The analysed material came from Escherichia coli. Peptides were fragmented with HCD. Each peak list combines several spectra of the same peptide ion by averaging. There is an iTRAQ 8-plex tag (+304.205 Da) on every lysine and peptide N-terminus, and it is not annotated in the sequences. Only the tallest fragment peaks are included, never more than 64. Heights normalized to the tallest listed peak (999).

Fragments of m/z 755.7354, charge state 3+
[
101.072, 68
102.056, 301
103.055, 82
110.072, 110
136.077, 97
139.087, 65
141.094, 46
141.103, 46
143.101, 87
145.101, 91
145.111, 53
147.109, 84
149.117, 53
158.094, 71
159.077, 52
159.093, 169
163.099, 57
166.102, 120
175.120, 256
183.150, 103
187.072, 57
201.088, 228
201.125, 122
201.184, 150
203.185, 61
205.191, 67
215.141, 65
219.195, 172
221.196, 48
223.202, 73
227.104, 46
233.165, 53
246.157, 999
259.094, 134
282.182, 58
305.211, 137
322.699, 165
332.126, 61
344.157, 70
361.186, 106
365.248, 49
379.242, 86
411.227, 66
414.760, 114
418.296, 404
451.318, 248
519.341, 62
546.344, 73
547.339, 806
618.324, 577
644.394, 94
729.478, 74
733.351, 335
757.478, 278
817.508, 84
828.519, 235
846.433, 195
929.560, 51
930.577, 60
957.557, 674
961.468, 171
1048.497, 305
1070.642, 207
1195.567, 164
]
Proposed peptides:
#1 IEPIAELFSDLDGSIDAR [confident, 99%]
Chemical formula: C93[13C]7H161N24[15N]O34
Calculated mass: 2264.1843 Da
Protein match: Iron uptake system component EfeO (efeO, P0AB24)
Protein positions: 183-200
Taxon: Escherichia coli
Identified fragments:
mz,ion
102.06,immonium E
158.09,y1-NH3
159.08,int. DA-CO
175.12,y1
187.07,int. DA
201.09,int. AE
201.13,int. SI
227.10,int. EP
246.16,y2
282.18,int. PIA
305.21,whole tag
344.16,y3-NH3
361.19,y3
411.23,int. EPIA
418.30,b1
519.34,a2
547.34,b2
618.32,y6
644.39,b3
729.48,a4
733.35,y7
757.48,b4
828.52,b5
846.43,y8
929.56,a6
930.58,a6 isotope
957.56,b6
961.47,y9
1048.50,y10
1070.64,b7
1195.57,y11